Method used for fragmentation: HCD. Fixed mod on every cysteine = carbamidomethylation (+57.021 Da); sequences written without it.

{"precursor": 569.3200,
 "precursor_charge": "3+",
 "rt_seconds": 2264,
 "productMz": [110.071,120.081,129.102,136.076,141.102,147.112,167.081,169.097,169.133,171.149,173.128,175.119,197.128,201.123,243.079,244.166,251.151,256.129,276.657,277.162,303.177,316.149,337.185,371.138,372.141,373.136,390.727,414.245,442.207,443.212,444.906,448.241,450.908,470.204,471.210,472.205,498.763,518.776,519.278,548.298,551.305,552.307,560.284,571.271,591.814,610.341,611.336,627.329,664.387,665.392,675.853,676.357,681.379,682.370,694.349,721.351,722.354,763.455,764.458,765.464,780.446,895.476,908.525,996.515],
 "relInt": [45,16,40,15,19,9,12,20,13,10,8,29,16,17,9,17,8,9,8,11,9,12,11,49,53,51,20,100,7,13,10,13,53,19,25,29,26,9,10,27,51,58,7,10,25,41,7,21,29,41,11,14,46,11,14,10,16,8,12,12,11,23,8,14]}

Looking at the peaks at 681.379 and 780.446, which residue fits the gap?
Subtraction gives 99.067, which matches the residue mass of valine (V) (99.068).

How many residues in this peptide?
Residues: 17.

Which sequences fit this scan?
AGKVPASVTDVAGHLQR
ID confidence: strong
Alternative assignments: none found

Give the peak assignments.
Imm-H at 110.07, b3-H2O++ at 120.08, y1 at 175.12, PAS internal at 256.13, y4++ at 277.16, y2 at 303.18, VTD internal at 316.15, y7++ at 390.73, y8++ at 448.24, y9++ at 498.76, y10++ at 548.30, PASVTD internal at 571.27, y11++ at 591.81, y5 at 610.34, y12++ at 627.33, y13++ at 675.85, y13++ isotope at 676.36, y6 at 681.38, y7 at 780.45, y8 at 895.48, y9 at 996.52

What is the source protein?
Volume-regulated anion channel subunit LRRC8E (LRRC8E, Q6NSJ5), residues 546 to 562.